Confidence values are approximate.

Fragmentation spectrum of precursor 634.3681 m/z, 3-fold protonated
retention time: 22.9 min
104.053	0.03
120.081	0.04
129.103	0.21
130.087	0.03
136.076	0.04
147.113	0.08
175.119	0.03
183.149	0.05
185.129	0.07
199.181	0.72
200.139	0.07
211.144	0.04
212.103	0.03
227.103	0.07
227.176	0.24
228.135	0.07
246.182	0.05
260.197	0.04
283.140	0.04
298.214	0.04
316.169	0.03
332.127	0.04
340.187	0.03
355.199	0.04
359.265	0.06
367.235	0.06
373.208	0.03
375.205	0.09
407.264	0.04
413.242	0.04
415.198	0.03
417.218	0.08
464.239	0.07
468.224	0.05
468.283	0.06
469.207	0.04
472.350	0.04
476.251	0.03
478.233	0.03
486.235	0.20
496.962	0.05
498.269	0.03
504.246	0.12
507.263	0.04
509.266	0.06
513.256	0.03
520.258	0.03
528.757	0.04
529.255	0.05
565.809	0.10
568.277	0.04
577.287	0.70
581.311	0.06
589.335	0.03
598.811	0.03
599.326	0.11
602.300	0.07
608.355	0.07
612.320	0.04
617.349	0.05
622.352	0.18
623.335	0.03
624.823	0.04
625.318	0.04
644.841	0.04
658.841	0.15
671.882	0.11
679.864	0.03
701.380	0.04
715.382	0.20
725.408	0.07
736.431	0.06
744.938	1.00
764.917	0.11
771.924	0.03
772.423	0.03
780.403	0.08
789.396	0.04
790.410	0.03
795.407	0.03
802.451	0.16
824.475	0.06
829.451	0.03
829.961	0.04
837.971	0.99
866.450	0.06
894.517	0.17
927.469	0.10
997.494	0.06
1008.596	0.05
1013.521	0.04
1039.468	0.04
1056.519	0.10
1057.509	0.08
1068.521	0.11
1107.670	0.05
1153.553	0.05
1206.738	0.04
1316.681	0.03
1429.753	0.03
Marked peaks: 147.113 y(1), 246.182 y(2), 359.265 y(3), 472.350 y(4), 1008.596 y(8), 1107.670 y(9), 1206.738 y(10), 744.938 y(13)²⁺, 802.451 y(14)²⁺, 837.971 y(15)²⁺, 894.517 y(16)²⁺, 227.176 b(2), 298.214 b(3), 413.242 b(4), 1429.753 b(13), 715.382 b(13)²⁺, 771.924 b(14)²⁺, 129.103 y(1)-H2O, 130.087 y(1)-NH3, 736.431 y(13)-NH3²⁺, 829.451 y(15)-NH3²⁺, 199.181 a(2), 185.129 internal IA, 212.103 internal PN, 283.140 internal PNA, 772.423 b(14)²⁺ 13C
Proposed peptide: IIADPNAVVNRHEILVK [0.90]
Chemical formula: C85H145N25O24
Error: -3.7 ppm
Bond coverage: 11 of 16
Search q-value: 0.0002
From protein: L-aspartate dehydrogenase (nadX, Q6LZ92)
Protein's organism: Methanococcus maripaludis
Observed mass: 1900.082 Da
Order taken from the database: P5-A7, N10-E13
Likely also present: IPEFGDKFASR (2+, m/z 633.83): 175.119 y(1), 211.144 b(2), 340.187 b(3), 608.355 y(5), 780.403 y(7), 927.469 y(8), 1056.519 y(9)

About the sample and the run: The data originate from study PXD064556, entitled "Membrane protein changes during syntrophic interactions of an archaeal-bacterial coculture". The study covers Nitratidesulfovibrio vulgaris str. Hildenborough and Methanococcus maripaludis S2. Recorded for this sample: treatment: monoculture; material: whole cells; medium: CCMA medium, anaerobic, 37 °C; time: stationary phase. Proteins were digested with trypsin. How were the spectra acquired? On Orbitrap Exploris 480, using HCD.